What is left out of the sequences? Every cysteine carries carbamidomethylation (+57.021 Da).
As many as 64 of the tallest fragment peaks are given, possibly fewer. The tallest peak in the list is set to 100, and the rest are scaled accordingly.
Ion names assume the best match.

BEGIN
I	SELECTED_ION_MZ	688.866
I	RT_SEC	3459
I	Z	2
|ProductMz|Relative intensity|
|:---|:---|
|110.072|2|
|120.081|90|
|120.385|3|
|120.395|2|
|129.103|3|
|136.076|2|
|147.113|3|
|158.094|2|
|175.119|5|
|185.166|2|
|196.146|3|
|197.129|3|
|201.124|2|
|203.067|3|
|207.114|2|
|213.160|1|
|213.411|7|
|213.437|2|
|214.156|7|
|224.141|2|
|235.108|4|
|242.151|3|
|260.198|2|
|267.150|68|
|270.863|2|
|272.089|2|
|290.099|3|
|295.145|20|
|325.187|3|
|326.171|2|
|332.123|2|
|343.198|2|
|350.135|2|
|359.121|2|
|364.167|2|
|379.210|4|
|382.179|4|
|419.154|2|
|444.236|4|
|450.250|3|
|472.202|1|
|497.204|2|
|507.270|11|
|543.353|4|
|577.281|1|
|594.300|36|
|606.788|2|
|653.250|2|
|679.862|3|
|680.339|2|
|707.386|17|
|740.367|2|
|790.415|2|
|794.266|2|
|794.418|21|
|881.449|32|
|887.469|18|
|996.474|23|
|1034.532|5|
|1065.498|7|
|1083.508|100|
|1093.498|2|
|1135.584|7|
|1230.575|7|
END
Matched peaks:
- 147.11: y(1) +K
- 260.20: y(2) +I
- 543.35: y(5) +PSV
- 790.42: y(7) +SC
- 887.47: y(8) +P
- 444.24: y(8) 2+
- 1034.53: y(9) +F
- 1135.58: y(10) +T
- 242.15: b(2) +QL
- 343.20: b(3) +T
- 129.10: y(1)-H2O
- 224.14: b(2)-H2O
- 325.19: b(3)-H2O
- 326.17: b(3)-NH3
- 214.16: a(2)
- 679.86: precursor-H2O 2+
- 120.08: imm. F
Best match: QLTFPSCPSVIK (confidence 0.99)
Chemical formula: C62H101N15O18S; Matched intensity: 27%; Bond coverage: 7 of 11; Source protein: Tetraspanin (cd9r, Q6P0W1); Location: 172-183; Organism: Danio rerio; Neutral mass: 1375.717 Da
Another precursor seems to contribute: FFSDSSISGAGFR (2+, m/z 689.33): y(1) 175.12, b(2) 295.15, y(3) 379.21, b(3) 382.18, y(4) 450.25, b(4) 497.20, y(5) 507.27, y(6) 594.30, y(7) 707.39, y(8) 794.42, y(9) 881.45, y(10) 996.47, y(11) 1083.51, y(12) 1230.58

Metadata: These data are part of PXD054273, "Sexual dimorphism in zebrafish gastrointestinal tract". Origin (species): Danio rerio. Label-free proteomics of the zebrafish gastrointestinal tract to identify proteins underlying sexual dimorphism in digestion, absorption and drug metabolism. Experimental condition: material: gastrointestinal tract. Proteins were digested with trypsin. MS instrument: Q Exactive HF | fragmentation: HCD.